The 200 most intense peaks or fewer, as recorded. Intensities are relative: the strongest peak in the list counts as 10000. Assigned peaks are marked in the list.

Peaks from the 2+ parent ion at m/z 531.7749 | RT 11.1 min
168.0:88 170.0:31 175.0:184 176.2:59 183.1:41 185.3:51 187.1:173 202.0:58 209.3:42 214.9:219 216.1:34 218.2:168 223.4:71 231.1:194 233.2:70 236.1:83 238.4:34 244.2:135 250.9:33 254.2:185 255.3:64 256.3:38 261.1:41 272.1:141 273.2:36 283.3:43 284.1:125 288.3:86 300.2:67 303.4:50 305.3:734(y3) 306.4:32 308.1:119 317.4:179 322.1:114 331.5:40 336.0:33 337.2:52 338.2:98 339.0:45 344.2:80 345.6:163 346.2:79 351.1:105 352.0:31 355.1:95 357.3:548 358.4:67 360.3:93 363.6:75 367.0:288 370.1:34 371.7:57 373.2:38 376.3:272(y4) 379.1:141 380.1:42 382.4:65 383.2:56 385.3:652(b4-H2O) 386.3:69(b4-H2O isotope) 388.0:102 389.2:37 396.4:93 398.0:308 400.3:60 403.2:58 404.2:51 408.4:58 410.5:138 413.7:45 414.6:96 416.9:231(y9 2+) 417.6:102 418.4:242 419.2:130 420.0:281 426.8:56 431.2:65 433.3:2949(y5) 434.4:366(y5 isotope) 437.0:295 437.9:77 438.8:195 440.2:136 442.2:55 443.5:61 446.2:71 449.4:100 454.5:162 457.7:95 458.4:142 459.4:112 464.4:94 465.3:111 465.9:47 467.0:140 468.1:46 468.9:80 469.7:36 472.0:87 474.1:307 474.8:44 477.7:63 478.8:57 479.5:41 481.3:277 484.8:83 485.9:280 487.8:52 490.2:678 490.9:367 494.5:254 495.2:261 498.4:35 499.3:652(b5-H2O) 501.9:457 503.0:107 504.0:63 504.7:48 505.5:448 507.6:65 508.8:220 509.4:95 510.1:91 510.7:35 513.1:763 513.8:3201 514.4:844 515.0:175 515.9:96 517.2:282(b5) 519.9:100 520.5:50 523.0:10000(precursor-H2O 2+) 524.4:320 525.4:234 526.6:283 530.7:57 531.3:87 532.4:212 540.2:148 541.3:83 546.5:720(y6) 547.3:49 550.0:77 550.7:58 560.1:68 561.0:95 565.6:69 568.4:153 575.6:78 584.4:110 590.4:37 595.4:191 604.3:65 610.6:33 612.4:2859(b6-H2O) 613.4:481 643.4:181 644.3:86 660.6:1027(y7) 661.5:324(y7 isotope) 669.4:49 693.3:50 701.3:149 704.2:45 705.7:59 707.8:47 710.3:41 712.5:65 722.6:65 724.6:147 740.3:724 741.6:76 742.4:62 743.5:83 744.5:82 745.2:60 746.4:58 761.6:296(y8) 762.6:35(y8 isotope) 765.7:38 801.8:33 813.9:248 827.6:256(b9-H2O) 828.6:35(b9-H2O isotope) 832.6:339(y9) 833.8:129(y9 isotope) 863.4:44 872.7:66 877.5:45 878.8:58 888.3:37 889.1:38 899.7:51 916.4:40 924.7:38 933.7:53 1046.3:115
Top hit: ETATNIGASAK - 99%
Molecular formula: C43H75N13O18; Matched intensity: 47%; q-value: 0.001; Observed mass: 1061.535 Da; Order not shown by the fragments: E1-T2, S9-K11

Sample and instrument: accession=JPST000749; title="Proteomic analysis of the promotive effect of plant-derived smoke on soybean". The proteins were cleaved with trypsin. Mass spectrometer: LTQ Orbitrap. Fragments were measured at unit resolution, so match them within 0.5 m/z.